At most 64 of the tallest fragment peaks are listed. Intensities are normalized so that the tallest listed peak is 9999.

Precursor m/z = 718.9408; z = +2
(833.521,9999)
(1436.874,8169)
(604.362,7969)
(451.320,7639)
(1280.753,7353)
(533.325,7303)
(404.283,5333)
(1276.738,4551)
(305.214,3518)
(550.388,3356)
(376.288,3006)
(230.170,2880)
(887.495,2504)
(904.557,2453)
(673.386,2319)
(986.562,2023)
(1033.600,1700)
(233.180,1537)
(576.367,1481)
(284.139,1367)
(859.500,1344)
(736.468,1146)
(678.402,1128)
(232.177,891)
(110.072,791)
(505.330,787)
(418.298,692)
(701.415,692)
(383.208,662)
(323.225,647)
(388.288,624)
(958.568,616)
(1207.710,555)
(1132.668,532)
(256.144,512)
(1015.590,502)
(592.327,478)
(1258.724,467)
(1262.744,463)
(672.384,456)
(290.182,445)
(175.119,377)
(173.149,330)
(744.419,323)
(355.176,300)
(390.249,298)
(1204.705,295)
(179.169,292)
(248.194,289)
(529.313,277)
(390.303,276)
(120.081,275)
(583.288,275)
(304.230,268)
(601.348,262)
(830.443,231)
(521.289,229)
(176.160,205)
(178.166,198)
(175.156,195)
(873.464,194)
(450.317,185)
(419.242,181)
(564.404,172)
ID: [TMTpro]-VEAPWVK[TMTpro]
Confidence: confident
Modified residues: a TMTpro tag on the N-terminus and a TMTpro tag on K7
Chemical formula: C56[13C]14H111N11[15N]4O16
Theoretical neutral mass: 1435.8684 Da
Explained intensity: 70%
Backbone bonds with an ion: 6 of 6
Organism: Python bivittatus
Observed mass: 1435.867 Da
Order not shown by the fragments: none
Identified fragments:
mz,ion
256.144,internal PW-CO
284.139,internal PW
305.214,tag ion
355.176,internal APW
376.288,a1
383.208,internal PWV
404.283,b1
451.320,y1
505.330,a2
533.325,b2
550.388,y2
576.367,a3
604.362,b3
701.415,b4
736.468,y3
833.521,y4
859.500,a5
887.495,b5
904.557,y5
958.568,a6
986.562,b6
1015.590,y6-H2O
1033.600,y6
1436.874,prec

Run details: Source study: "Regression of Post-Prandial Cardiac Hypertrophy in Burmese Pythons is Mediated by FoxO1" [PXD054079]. Sample species: Python bivittatus. Experimental condition: material: heart ventricle tissue; mixed: pooled feeding timepoints (TMT multiplex). The protease here was trypsin. Which instrument? Q Exactive HF-X. Fragment peaks have been charge-reduced to 1+ wherever their charge could be determined.